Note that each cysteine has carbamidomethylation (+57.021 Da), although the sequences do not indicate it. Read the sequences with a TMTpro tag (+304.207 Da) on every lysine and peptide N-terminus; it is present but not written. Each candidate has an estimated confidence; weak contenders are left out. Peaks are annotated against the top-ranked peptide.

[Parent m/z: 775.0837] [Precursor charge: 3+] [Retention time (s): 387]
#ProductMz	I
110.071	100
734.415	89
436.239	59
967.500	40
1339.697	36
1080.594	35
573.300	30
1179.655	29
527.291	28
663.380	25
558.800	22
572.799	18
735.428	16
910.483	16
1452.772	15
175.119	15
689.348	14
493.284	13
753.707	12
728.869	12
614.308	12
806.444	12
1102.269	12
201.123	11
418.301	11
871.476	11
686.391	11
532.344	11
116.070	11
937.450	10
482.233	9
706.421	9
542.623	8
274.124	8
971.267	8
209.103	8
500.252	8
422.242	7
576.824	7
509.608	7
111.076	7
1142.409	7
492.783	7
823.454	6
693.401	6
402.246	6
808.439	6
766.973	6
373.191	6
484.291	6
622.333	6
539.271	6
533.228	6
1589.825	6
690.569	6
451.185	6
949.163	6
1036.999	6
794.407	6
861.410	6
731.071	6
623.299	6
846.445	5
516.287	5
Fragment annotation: {"110.071": "H immonium", "111.076": "H immonium 13C", "175.119": "y1", "209.103": "int AH", "274.124": "int LC", "373.191": "int LCV", "402.246": "y4", "418.301": "b1", "436.239": "b5++", "492.783": "b6++", "516.287": "y5", "532.344": "b2", "572.799": "b7++", "622.333": "b8++", "663.380": "b3", "686.391": "y7", "706.421": "a4", "734.415": "b4", "823.454": "y8", "846.445": "b13-NH3++", "871.476": "b5", "910.483": "y9", "967.500": "y10", "1080.594": "y11", "1179.655": "y12", "1339.697": "y13", "1452.772": "y14", "1589.825": "y15"}
Peptide: INMAHLCVIGSHAVNGVAR (0.99)
Formula: C93[13C]7H168N30[15N]2O27S2
Calculated monoisotopic mass: 2322.2374 Da
Precursor error: -3.5 ppm
Share of listed intensity explained: 62%
Source protein: Glycogen phosphorylase, brain form (PYGB, P11216)
Organism: Homo sapiens
Measured neutral mass: 2322.229 Da

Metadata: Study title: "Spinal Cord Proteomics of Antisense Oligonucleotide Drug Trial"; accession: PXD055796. Species sampled: Homo sapiens. The sample: run type: fraction series; material: spinal cord tissue; extract: high-pH reversed-phase peptide fraction; fraction: 28. The digest was prepared with trypsin. Instrument used: Orbitrap Astral. Fragmentation used: HCD.